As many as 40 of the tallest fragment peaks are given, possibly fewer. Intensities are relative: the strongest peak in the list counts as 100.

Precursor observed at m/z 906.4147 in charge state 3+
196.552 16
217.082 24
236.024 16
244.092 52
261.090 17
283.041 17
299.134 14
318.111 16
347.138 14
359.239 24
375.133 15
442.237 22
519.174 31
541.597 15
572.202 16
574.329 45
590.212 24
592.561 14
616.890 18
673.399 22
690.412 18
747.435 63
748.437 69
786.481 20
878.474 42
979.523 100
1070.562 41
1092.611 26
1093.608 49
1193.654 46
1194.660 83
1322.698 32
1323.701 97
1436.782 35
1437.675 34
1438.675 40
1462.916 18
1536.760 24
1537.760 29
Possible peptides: {"(ac)-MTDEAFDVMVVGSC(cam)MTDLVSQALR": "90%"}
Modifications: acetylation on the N-terminus and carbamidomethylation on C14 | Chemical formula: C113H185N29O40S4 | Theoretical neutral mass: 2716.2216 Da | Precursor mass error: +0.2 ppm | Matched intensity: 24% | Bond coverage: 8 of 23 | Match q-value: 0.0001
Labelled peaks:
mz,ion
359.239,y3 +ALR
574.329,y5 +SQ
673.399,y6 +V
786.481,y7 +L
1437.675,y13
1536.760,y14 +V
519.174,b4
590.212,b5 +A
572.202,b5-H2O
1438.675,y13 M+1
1537.760,y14 M+1
Further peaks fit a co-eluting peptide: GGEMIETLTMGSTTLIR (2+), giving b3 244.092, b4 375.133, y6 690.412, y7 747.435, y8 878.474, y9 979.523, y10 1092.611, y11 1193.654, y12 1322.698

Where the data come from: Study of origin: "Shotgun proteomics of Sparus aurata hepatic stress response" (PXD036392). Source organism: Sparus aurata. The sample: material: liver; trial: net handling; time: 45 days. The proteins had been digested by trypsin. The spectra were recorded on Q Exactive.